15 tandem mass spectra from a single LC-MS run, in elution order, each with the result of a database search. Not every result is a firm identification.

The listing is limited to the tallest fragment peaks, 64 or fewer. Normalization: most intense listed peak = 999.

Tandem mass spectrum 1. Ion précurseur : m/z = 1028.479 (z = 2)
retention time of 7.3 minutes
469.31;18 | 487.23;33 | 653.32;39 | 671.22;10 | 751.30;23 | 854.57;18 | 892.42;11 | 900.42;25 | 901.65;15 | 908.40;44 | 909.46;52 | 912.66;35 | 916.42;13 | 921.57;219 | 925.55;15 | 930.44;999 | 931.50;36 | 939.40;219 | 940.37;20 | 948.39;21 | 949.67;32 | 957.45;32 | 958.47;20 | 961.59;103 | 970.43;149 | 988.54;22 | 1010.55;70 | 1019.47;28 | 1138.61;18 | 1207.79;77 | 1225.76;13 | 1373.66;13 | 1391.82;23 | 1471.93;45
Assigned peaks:
ion	m/z
b10-H3PO4	1207.79
b12-H3PO4	1471.93
y7-H3PO4	653.32
y5	487.23
p-H2O²⁺	1019.47
y8-H2O	900.42
y7	751.30
b9	1138.61
b6	854.57
b7	925.55
Best hit: [TMT6plex]-THTTALAGRS[Phospho]PS[Phospho]PASGR
Confidence: favoured, 70%
Other candidates: [TMT6plex]-THTTALAGRS[Phospho]PSPAS[Phospho]GR [outside chance, 15%]; [TMT6plex]-THTTALAGRSPS[Phospho]PAS[Phospho]GR [outside chance, 5%]
Organism: Homo sapiens | Neutral mass: 2054.943 Da

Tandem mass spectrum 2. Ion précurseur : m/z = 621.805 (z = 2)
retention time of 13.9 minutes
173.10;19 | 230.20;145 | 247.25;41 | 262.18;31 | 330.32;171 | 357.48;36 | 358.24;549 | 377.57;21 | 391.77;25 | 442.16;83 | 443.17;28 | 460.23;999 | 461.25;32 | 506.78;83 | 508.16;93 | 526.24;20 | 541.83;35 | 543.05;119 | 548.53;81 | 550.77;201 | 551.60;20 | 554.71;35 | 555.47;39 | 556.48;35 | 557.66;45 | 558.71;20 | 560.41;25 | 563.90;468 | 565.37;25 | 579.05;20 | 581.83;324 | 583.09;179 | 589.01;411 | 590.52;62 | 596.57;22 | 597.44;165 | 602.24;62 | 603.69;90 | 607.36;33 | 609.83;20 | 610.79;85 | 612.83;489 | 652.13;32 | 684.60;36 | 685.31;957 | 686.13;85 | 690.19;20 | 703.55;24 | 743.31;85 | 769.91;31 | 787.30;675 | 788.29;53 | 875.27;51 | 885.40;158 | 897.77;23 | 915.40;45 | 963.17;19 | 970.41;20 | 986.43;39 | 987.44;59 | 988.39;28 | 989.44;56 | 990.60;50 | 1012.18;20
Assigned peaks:
ion	m/z
y4	460.23
b4-H3PO4	685.31
y7-H3PO4	787.30
b1	358.24
p-H2O²⁺	612.83
a1	330.32
y7	885.40
y5-H3PO4	543.05
b4-H3PO4 isotope	686.13
y4-H2O	442.16
b3	602.24
y4 isotope	461.25
y2	262.18
b7-H3PO4	970.41
Best hit: [TMT6plex]-QPFT[Phospho]PTSR
Confidence: favoured, 70%
Other candidates: [TMT6plex]-QPFTPT[Phospho]SR [outside chance, 25%]
Organism: Homo sapiens | Neutral mass: 1241.595 Da

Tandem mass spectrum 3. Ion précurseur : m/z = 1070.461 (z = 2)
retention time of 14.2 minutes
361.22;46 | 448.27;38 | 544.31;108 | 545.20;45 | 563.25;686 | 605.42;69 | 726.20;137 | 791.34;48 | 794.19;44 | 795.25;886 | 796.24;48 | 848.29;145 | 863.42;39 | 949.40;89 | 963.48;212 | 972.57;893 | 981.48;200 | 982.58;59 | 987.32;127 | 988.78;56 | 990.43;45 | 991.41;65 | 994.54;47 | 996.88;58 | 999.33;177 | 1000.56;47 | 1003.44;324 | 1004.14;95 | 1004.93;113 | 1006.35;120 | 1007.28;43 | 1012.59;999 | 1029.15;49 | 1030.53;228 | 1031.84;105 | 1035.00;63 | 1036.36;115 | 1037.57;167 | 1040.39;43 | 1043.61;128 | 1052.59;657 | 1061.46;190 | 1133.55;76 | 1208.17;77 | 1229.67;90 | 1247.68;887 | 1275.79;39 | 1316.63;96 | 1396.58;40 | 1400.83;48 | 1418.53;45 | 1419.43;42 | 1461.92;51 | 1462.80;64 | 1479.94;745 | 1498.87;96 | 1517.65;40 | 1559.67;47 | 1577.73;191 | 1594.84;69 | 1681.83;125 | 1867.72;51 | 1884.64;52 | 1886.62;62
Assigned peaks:
ion	m/z
y12	1247.68
b5-H3PO4	795.25
b3	563.25
y14	1577.73
p-H2O²⁺	1061.46
y8	848.29
b4	726.20
y16-H3PO4	1681.83
b7-H3PO4	1006.35
y10	1036.36
y13-H3PO4	1316.63
y12-H2O	1229.67
y9	949.40
y11-NH3	1133.55
y15-H3PO4	1594.84
y5	605.42
b16-H3PO4	1867.72
b5-H3PO4 isotope	796.24
y7	791.34
y14-H2O	1559.67
b1	361.22
b6	990.43
b11-H2O	1418.53
b7-H3PO4 isotope	1007.28
b12-H2O	1517.65
y13-H2O	1396.58
b2	448.27
Best hit: [TMT6plex]-MSDYS[Phospho]PNSTGSVQNTSR
Confidence: secure, 99%
Other candidates: nothing close
Theoretical neutral mass: 2138.9143 Da | Matched intensity: 41% | Backbone bonds with an ion: 11 of 16 | Organism: Homo sapiens | Neutral mass: 2138.907 Da

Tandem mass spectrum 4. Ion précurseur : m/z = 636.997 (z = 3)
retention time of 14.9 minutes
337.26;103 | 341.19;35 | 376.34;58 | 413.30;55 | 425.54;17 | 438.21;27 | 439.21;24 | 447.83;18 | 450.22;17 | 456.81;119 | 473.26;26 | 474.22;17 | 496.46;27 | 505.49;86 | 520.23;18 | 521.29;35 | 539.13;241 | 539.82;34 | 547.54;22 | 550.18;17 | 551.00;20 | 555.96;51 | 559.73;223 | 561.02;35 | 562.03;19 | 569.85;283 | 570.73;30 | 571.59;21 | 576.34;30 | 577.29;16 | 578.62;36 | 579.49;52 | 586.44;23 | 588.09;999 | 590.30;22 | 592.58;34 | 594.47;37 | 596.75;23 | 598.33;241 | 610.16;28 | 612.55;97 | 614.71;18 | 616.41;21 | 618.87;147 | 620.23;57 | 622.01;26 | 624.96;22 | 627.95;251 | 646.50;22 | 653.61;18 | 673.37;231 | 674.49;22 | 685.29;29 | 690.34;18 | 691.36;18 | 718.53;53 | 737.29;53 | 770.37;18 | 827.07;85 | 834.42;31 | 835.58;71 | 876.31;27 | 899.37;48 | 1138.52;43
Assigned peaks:
ion	m/z
b9-H3PO4²⁺	569.85
y4	673.37
b9²⁺	618.87
b7-H3PO4²⁺	456.81
y4²⁺	337.26
b8-H3PO4²⁺ or y2	505.49
y1	376.34
b6-H3PO4²⁺	413.30
b12-H3PO4²⁺	718.53
b4	737.29
y6	899.37
b9-H3PO4	1138.52
y3	576.34
y4 isotope	674.49
Best hit: [TMT6plex]-RS[Phospho]PSVSSPEPAEK[TMT6plex]
Confidence: uncertain, 40%
Other candidates: [TMT6plex]-RSPSVS[Phospho]SPEPAEK[TMT6plex] [outside chance, 30%]; [TMT6plex]-RSPSVSS[Phospho]PEPAEK[TMT6plex] [outside chance, 20%]; [TMT6plex]-RSPS[Phospho]VSSPEPAEK[TMT6plex] [outside chance, 10%]
Organism: Homo sapiens | Neutral mass: 1907.969 Da

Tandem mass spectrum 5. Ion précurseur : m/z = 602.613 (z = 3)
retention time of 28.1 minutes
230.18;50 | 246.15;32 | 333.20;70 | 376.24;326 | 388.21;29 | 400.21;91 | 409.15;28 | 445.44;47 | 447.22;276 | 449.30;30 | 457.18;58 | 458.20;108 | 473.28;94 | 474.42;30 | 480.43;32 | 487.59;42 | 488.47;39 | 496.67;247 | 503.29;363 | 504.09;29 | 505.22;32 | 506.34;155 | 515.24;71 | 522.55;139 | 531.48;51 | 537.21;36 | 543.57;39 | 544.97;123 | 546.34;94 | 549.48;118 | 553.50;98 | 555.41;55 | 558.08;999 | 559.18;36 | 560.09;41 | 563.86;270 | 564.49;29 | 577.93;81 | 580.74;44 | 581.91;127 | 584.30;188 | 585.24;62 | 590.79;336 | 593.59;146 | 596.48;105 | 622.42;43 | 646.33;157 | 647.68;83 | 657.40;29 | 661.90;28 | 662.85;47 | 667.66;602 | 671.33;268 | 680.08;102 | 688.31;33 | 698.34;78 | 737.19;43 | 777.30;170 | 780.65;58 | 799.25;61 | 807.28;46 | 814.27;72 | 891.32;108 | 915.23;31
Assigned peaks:
ion	m/z
y4	447.22
b10-H2O²⁺	671.33
b7²⁺	496.67
b5	777.30
b4	646.33
y9-H2O²⁺	506.34
b9-H3PO4²⁺	581.91
b6	891.32
y8²⁺	458.20
y5	546.34
y7	814.27
y9²⁺	515.24
y3	333.20
b11-H3PO4²⁺	688.31
y2	246.15
y8	915.23
y8-H3PO4²⁺	409.15
Best hit: [TMT6plex]-LSSEMNTS[Phospho]TVNSAR
Confidence: favoured, 80%
Other candidates: [TMT6plex]-LSSEMNTST[Phospho]VNSAR [outside chance, 15%]
Organism: Homo sapiens | Neutral mass: 1804.817 Da

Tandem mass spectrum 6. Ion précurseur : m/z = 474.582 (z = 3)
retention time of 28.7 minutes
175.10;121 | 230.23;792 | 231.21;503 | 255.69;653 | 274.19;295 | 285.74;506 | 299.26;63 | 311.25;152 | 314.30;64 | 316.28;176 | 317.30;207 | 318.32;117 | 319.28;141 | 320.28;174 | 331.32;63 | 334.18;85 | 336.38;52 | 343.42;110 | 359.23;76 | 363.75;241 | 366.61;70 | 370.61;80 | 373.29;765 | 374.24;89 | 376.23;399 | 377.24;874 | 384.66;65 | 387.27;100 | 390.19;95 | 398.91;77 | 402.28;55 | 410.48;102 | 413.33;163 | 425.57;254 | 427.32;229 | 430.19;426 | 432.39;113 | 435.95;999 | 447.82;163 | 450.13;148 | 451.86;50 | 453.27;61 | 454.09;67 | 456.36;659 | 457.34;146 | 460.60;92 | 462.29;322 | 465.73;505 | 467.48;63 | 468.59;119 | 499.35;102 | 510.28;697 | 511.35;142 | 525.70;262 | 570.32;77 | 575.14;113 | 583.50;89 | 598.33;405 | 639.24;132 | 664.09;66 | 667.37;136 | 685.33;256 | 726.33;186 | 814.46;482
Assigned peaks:
ion	m/z
y3	373.29
y4	510.28
y4²⁺	255.69
b6-H3PO4	814.46
b2	430.19
b4-H3PO4	598.33
y2	274.19
b7²⁺ or b8-H3PO4²⁺	525.70
y6²⁺	363.75
b1	317.30
y6	726.33
y5²⁺	320.28
b6-H2O²⁺ or y8-H3PO4²⁺	447.82
y7²⁺	413.33
y4 isotope	511.35
y5	639.24
y1	175.10
p-H2O³⁺	468.59
b5-H3PO4²⁺	343.42
b3-H3PO4	499.35
y3 isotope	374.24
a2	402.28
Best hit: [TMT6plex]-SIS[Phospho]VSEHVVR
Confidence: secure, 98%
Other candidates: nothing close
Theoretical neutral mass: 1420.7278 Da | Matched intensity: 40% | Backbone bonds with an ion: 9 of 9 | Organism: Homo sapiens | Neutral mass: 1420.724 Da

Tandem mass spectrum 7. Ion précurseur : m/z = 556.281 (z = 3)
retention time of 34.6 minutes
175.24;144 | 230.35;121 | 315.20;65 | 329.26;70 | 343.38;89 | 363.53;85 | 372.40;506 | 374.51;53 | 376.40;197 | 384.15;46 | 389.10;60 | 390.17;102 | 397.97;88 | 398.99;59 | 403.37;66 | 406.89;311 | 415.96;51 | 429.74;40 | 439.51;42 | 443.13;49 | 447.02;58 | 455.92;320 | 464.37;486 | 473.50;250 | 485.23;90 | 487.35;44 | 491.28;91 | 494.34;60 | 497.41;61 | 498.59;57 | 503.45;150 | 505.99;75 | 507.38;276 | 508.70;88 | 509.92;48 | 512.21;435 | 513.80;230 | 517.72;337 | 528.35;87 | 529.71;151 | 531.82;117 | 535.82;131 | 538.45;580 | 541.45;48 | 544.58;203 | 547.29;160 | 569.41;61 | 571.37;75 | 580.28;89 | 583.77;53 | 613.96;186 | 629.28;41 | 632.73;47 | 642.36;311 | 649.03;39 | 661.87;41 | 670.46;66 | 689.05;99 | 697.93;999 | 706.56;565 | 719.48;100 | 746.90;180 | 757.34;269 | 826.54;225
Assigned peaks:
ion	m/z
b11-H3PO4²⁺	697.93
y6²⁺	372.40
y8-H3PO4²⁺	464.37
y7²⁺	455.92
b4	642.36
y7-H3PO4²⁺	406.89
b5	757.34
y11-H3PO4²⁺	613.96
b11²⁺	746.90
y1	175.24
a3	485.23
b1	343.38
b8-H3PO4²⁺	505.99
y3	403.37
a1	315.20
b9-H3PO4²⁺	583.77
b9²⁺	632.73
y5-NH3	629.28
Best hit: [TMT6plex]-IIGEDS[Phospho]PSRLDR
Confidence: secure, 98%
Other candidates: nothing close
Theoretical neutral mass: 1665.8290 Da | Matched intensity: 41% | Backbone bonds with an ion: 6 of 11 | Organism: Homo sapiens | Neutral mass: 1665.821 Da

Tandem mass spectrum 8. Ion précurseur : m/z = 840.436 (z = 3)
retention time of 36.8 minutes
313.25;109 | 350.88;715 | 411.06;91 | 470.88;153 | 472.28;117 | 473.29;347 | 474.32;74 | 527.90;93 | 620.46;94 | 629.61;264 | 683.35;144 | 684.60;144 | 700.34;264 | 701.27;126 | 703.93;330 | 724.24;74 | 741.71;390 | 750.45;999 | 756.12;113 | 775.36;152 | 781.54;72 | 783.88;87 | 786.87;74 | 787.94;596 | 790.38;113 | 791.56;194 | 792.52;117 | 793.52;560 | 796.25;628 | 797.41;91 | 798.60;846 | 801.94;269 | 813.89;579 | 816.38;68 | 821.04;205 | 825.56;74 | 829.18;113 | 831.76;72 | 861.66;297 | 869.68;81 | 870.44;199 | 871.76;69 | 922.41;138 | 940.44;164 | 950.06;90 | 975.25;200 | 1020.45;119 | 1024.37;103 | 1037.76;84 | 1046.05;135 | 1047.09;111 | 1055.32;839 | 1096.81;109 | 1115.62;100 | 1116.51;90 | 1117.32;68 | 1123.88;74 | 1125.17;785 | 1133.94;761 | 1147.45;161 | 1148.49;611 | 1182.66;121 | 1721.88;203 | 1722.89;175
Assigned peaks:
ion	m/z
y11²⁺	750.45
y16²⁺	1055.32
b7	1133.94
y4²⁺	350.88
y2	473.29
y16³⁺	703.93
b13-H3PO4²⁺	861.66
y3 or y9²⁺	629.61
y4	700.34
b13-H3PO4	1721.88
b15-H3PO4²⁺	975.25
b13-H3PO4 isotope	1722.89
b15³⁺ or y4-NH3	683.35
y4 isotope	701.27
b6	1020.45
y6²⁺	472.28
b15²⁺	1024.37
b7-H2O	1115.62
y9-H2O²⁺	620.46
b1	411.06
y14²⁺	950.06
b7-H2O isotope	1116.51
y2 isotope	474.32
b10²⁺	724.24
y13²⁺	871.76
Best hit: [TMT6plex]-T[Phospho]PLRQDLEANEQDARPK[TMT6plex]
Confidence: secure, 99%
Other candidates: nothing close
Theoretical neutral mass: 2518.2947 Da | Matched intensity: 43% | Backbone bonds with an ion: 9 of 16 | Organism: Homo sapiens | Neutral mass: 2518.286 Da

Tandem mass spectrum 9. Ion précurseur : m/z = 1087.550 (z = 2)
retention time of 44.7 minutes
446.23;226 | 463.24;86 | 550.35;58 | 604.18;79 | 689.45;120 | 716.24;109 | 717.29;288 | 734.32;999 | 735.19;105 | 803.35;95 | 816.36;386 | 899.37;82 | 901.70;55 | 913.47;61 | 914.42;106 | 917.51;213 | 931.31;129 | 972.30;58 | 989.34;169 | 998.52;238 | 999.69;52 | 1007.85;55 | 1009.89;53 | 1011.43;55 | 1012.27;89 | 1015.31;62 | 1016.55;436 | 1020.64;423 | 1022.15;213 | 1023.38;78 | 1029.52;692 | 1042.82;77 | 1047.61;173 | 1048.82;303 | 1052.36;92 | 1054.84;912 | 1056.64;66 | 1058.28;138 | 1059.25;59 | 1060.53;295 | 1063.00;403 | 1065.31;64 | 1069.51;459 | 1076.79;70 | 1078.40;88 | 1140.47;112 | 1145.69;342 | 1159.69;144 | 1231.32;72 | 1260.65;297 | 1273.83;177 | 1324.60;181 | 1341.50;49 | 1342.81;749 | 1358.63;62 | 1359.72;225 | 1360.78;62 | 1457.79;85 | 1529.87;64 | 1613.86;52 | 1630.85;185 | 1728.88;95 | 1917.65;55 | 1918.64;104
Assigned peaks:
ion	m/z
y5	734.32
b11-H3PO4	1342.81
y7	1029.52
b8	1016.55
b6	816.36
b9	1145.69
y10-H3PO4	1260.65
y8-H3PO4	1060.53
b5	717.29
b8-H2O	998.52
b2	446.23
y11-H3PO4	1359.72
b7	917.51
y14-H3PO4	1630.85
b10	1273.83
y9-H3PO4	1159.69
y7-H3PO4	931.31
a5	689.45
y8-H2O	1140.47
y5 isotope	735.19
y6-H3PO4	803.35
y14	1728.88
p-H2O²⁺	1078.40
y2	463.24
y11	1457.79
b7-H2O	899.37
b4	604.18
y13-H3PO4	1529.87
y11-H3PO4 isotope	1360.78
y10	1358.63
y15-H2O²⁺	913.47
y3	550.35
y7-H2O	1011.43
b8-H2O isotope	999.69
b14-H3PO4	1613.86
y10-NH3	1341.50
Best hit: [TMT6plex]-TDTGIVTVEQS[Phospho]PSSSK[TMT6plex]
Confidence: secure, 99%
Other candidates: nothing close
Theoretical neutral mass: 2173.0921 Da | Matched intensity: 61% | Backbone bonds with an ion: 11 of 15 | Organism: Homo sapiens | Neutral mass: 2173.085 Da

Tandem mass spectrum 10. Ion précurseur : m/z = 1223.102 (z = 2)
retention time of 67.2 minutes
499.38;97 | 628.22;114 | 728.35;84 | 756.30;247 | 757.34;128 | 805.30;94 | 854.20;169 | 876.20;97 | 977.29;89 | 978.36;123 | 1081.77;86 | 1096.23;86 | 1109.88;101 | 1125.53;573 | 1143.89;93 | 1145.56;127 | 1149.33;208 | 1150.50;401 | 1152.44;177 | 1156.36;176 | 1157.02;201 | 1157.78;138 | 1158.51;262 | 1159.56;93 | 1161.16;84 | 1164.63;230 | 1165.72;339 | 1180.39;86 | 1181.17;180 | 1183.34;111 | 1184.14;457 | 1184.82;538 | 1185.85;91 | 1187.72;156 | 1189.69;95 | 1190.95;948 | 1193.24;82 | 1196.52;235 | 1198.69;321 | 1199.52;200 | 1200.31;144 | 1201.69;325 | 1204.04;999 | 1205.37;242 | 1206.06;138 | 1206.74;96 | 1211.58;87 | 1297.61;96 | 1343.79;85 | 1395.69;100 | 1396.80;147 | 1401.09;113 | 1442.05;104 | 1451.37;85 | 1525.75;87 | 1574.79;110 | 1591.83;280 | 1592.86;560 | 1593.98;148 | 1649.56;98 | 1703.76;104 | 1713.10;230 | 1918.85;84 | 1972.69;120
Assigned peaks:
ion	m/z
y13	1591.83
b5-H3PO4	756.30
y9	1149.33
b8	1181.17
b5	854.20
b5-H3PO4 isotope	757.34
b4-H3PO4	628.22
y11	1395.69
y6	876.20
y5	805.30
y7	977.29
b11-NH3	1451.37
Best hit: [TMT6plex]-S[Phospho]LSEQPVMDTATATEQAK[TMT6plex]
Confidence: uncertain, 55%
Other candidates: [TMT6plex]-SLS[Phospho]EQPVMDTATATEQAK[TMT6plex] [outside chance, 35%]
Organism: Homo sapiens | Neutral mass: 2444.189 Da

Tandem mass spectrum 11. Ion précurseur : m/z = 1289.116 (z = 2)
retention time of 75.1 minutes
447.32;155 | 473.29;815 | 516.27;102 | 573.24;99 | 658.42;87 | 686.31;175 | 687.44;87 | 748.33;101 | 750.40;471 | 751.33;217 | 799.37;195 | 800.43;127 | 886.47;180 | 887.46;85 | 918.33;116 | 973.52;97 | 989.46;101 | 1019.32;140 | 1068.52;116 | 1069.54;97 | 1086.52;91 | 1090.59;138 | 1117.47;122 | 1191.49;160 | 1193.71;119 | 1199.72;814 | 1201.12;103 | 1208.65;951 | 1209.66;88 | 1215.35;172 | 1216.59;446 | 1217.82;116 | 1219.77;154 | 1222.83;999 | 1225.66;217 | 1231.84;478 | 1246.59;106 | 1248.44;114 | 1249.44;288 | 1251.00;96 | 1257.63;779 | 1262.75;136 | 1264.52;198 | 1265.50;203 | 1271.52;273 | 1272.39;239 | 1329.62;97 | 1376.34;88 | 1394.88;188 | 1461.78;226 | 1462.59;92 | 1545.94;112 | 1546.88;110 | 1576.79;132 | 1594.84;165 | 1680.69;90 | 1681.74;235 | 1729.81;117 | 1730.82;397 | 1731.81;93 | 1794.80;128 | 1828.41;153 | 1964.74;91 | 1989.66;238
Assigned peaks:
ion	m/z
y5	750.40
y5 isotope	751.33
y10-H3PO4	1264.52
b6	799.37
b7	886.47
b5	686.31
y2	447.32
b6 isotope	800.43
b15-H3PO4	1729.81
b9-H2O	1068.52
y9	1248.44
b3	516.27
b4	573.24
b11	1329.62
b8	973.52
b9	1086.52
y14-H3PO4	1680.69
b5 isotope	687.44
a5	658.42
b7 isotope	887.46
Best hit: [TMT6plex]-ASQGLLSSIENSES[Phospho]DSSEAK[TMT6plex]
Confidence: favoured, 80%
Other candidates: [TMT6plex]-ASQGLLSSIENS[Phospho]ESDSSEAK[TMT6plex] [outside chance, 10%]
Organism: Homo sapiens | Neutral mass: 2576.217 Da

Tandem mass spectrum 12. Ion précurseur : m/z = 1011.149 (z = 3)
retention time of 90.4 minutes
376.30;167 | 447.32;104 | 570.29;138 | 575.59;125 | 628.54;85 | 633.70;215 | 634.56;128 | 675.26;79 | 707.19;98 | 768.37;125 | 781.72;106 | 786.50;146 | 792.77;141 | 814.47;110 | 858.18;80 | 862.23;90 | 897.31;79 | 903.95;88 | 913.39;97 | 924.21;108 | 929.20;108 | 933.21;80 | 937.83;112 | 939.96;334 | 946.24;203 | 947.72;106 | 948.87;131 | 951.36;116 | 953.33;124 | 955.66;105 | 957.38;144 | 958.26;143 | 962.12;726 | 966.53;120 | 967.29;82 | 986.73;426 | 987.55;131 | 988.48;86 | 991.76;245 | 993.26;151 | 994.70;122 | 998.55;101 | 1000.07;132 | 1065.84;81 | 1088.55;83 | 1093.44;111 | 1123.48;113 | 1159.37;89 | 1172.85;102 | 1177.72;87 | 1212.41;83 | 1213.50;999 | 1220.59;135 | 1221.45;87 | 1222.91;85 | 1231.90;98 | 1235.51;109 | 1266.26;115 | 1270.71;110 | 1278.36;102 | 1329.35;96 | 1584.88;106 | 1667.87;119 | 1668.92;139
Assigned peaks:
ion	m/z
y1	376.30
y5	786.50
b12²⁺	792.77
b13-H3PO4 isotope	1668.92
b3	570.29
b5	768.37
y6	953.33
b7	994.70
a7	966.53
b13-H3PO4	1667.87
b9	1270.71
b12	1584.88
b15-H3PO4²⁺	947.72
y2	447.32
y19²⁺ or y20-H3PO4²⁺	1231.90
y10-H3PO4²⁺	675.26
Best hit: [TMT6plex]-LQVPTPEEM[Oxidation]SNLT[Phospho]PESS[Phospho]PELAK[TMT6plex]
Confidence: probable, 85%
Other candidates: [TMT6plex]-LQVPTPEEM[Oxidation]SNLTPES[Phospho]S[Phospho]PELAK[TMT6plex] [outside chance, 5%]; [TMT6plex]-LQVPTPEEM[Oxidation]SNLT[Phospho]PES[Phospho]SPELAK[TMT6plex] [outside chance, 5%]
Theoretical neutral mass: 3030.4315 Da | Matched intensity: 21% | Backbone bonds with an ion: 9 of 21 | Organism: Homo sapiens | Neutral mass: 3030.425 Da

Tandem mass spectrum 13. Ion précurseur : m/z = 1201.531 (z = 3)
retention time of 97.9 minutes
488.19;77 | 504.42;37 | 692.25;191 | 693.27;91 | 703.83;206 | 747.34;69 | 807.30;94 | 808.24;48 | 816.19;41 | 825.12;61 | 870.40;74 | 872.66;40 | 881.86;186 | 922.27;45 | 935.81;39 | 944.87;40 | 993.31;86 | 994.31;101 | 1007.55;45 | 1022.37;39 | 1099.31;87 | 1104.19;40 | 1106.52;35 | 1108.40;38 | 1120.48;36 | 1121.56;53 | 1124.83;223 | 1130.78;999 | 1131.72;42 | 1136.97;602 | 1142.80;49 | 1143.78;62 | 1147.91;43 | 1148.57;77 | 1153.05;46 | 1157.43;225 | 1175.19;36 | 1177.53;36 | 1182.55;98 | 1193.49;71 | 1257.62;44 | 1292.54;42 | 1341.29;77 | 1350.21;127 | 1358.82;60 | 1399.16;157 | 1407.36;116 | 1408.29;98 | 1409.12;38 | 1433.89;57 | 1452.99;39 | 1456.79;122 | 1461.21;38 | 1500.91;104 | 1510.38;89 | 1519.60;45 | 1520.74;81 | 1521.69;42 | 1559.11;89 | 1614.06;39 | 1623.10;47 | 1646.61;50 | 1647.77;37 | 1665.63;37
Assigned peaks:
ion	m/z
b11²⁺	703.83
y6	692.25
b15-H3PO4²⁺	881.86
b26-H3PO4²⁺	1407.36
y7	807.30
y6 isotope	693.27
y21²⁺ or b20-H3PO4²⁺	1099.31
y9	993.31
y4	488.19
b24²⁺	1341.29
b6	870.40
y11	1193.49
b14-H3PO4²⁺	825.12
y7 isotope	808.24
b7	1007.55
y15	1519.60
y8	922.27
b31-H3PO4²⁺	1665.63
b7²⁺	504.42
b9	1177.53
b8	1120.48
Best hit: [TMT6plex]-SQLQALHIGLDSSS[Phospho]IGS[Phospho]GPGDAEADDGFPESR
Confidence: outside chance, 35%
Other candidates: [TMT6plex]-SQLQALHIGLDSS[Phospho]SIGS[Phospho]GPGDAEADDGFPESR [outside chance, 30%]; [TMT6plex]-SQLQALHIGLDS[Phospho]SSIGS[Phospho]GPGDAEADDGFPESR [outside chance, 15%]; [TMT6plex]-SQLQALHIGLDSS[Phospho]S[Phospho]IGSGPGDAEADDGFPESR [outside chance, 10%]
Organism: Homo sapiens | Neutral mass: 3601.571 Da

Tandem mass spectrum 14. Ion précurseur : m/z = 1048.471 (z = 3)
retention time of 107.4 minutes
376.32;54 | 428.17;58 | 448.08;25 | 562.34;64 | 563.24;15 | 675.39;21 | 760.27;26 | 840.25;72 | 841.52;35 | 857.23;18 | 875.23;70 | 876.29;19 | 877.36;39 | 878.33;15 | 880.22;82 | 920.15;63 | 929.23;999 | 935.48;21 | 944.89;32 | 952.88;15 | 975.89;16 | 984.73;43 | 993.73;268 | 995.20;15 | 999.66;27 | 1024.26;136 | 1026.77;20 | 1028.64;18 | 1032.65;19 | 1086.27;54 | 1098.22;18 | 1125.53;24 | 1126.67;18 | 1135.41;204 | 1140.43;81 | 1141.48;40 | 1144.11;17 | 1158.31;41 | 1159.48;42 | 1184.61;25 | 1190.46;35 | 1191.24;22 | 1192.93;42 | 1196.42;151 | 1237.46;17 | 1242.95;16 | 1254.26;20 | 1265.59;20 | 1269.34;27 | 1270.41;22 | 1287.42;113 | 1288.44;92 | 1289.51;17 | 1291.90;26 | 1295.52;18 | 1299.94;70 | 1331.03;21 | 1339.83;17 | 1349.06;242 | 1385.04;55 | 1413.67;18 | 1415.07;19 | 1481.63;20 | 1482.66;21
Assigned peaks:
ion	m/z
y13²⁺	929.23
y14²⁺	993.73
y21²⁺	1349.06
y17²⁺	1135.41
y6	1024.26
b11	1287.42
b11 isotope	1288.44
y12²⁺ or y13-H3PO4²⁺	880.22
b10-H2O	1140.43
b7	875.23
y2	562.34
y1	376.32
b10	1158.31
b10-H2O isotope	1141.48
y5	877.36
b11-H2O	1269.34
b6	760.27
b3	448.08
y7	1125.53
b13 isotope	1482.66
y3	675.39
b13	1481.63
b7 isotope	876.29
y7 isotope	1126.67
y2 isotope	563.24
y5 isotope	878.33
Best hit: [Acetyl]-M[Oxidation]EEPQSDPSVEPPLS[Phospho]QETFSDLWK[TMT6plex]
Confidence: probable, 95%
Other candidates: nothing close
Theoretical neutral mass: 3142.3933 Da | Matched intensity: 69% | Backbone bonds with an ion: 12 of 23 | Organism: Homo sapiens | Neutral mass: 3142.391 Da

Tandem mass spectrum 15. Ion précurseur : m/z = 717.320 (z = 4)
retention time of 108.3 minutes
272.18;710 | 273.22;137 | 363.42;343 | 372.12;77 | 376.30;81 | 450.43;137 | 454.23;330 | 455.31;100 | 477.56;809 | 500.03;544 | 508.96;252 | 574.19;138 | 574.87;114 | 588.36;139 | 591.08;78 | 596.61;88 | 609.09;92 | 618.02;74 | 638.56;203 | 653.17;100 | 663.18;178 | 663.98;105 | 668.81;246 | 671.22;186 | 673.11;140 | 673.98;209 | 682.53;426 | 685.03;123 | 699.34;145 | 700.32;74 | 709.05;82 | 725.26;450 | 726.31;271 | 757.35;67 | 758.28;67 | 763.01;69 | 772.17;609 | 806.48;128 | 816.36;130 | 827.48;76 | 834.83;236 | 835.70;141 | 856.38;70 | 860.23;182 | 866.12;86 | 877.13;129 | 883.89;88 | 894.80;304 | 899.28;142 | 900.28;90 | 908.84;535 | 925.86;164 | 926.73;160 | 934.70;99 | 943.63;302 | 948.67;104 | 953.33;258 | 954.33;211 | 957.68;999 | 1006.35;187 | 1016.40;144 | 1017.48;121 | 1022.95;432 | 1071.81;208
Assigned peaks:
ion	m/z
b14²⁺	957.68
y2	272.18
b11²⁺	772.17
y4	500.03
b14-H3PO4²⁺	908.84
y6	725.26
y6²⁺	363.42
y6 isotope	726.31
y8	953.33
b13-H3PO4²⁺	834.83
b16²⁺	1071.81
y14²⁺	860.23
y11²⁺ or y12-H3PO4²⁺	663.18
y15²⁺	925.86
b7	1016.40
b6-H2O	899.28
b3	588.36
b5	816.36
b12-H3PO4²⁺	806.48
b6-H2O isotope	900.28
b13²⁺	883.89
y7	856.38
b11-H2O²⁺	763.01
Best hit: [TMT6plex]-QTEVETVMS[Phospho]EVS[Phospho]GFPMPQLDPR
Confidence: probable, 95%
Other candidates: nothing close
Theoretical neutral mass: 2865.2570 Da | Matched intensity: 49% | Backbone bonds with an ion: 11 of 21 | Organism: Homo sapiens | Neutral mass: 2865.251 Da

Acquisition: The biological source of the sample is Homo sapiens. Sample conditions: strain: HEK293T; material: cells; extract: phosphopeptide enrichment (Fe-NTA); fraction: 4. The protein sample was treated with trypsin for digestion. Instrument used: Orbitrap Fusion Lumos. Fragmentation used: CID. Fragment tolerance: 0.5 m/z.